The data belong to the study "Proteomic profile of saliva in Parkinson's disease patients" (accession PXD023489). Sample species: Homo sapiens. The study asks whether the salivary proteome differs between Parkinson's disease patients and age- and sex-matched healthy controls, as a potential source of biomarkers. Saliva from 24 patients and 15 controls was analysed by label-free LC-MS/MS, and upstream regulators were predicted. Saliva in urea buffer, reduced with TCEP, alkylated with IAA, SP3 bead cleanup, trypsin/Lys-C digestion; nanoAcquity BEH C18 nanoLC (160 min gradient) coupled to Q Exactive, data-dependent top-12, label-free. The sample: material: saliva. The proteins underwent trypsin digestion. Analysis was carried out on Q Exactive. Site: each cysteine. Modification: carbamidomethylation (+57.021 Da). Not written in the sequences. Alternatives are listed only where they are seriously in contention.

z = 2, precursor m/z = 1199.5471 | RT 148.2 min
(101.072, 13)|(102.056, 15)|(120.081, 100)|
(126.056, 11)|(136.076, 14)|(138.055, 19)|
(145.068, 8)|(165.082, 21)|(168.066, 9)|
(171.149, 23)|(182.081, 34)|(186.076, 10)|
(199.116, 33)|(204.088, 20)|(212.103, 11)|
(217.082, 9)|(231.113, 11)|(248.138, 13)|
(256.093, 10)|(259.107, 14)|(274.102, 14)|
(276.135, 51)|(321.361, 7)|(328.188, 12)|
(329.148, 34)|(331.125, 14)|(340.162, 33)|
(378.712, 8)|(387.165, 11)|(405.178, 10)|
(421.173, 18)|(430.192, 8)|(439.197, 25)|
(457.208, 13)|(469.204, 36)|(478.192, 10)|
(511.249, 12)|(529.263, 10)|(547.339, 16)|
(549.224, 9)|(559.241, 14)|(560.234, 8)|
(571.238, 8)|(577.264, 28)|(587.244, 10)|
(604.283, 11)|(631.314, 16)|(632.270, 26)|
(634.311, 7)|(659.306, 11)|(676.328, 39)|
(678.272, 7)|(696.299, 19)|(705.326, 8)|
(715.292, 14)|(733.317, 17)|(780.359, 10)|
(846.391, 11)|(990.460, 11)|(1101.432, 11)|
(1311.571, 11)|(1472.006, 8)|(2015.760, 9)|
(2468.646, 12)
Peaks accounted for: 101.072 (immonium Q); 102.056 (immonium E); 120.081 (immonium F); 136.076 (immonium Y); 171.149 (a2); 182.081 (y1); 256.093 (int. GSE-H2O); 274.102 (int. GSE); 328.188 (b3); 329.148 (y2); 331.125 (int. ESN); 340.162 (int. PNQ); 387.165 (int. EFQ-H2O); 405.178 (int. EFQ); 421.173 (int. QEY); 430.192 (int. VESN); 439.197 (y3-H2O); 457.208 (y3); 469.204 (int. PNQE); 478.192 (int. ESNF); 511.249 (b5-H2O); 529.263 (b5); 587.244 (y4-NH3); 604.283 (y4); 632.270 (int. PNQEY); 659.306 (b6-NH3); 676.328 (b6); 733.317 (y5); 990.460 (y8)
Best candidate: VVESNFPNQEYTLGSEFQFY, probability 0.90
Elemental formula: C111H152N24O36; Calculated mass: 2397.0801 Da; Precursor mass error: -0.2 ppm; Matched intensity: 55%; Bonds covered: 9 of 19; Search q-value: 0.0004; Source protein: Carbonic anhydrase 6 (CA6, P23280); Protein positions: 273-292; Neutral mass: 2397.080 Da; Specificity: one end was not made by the enzyme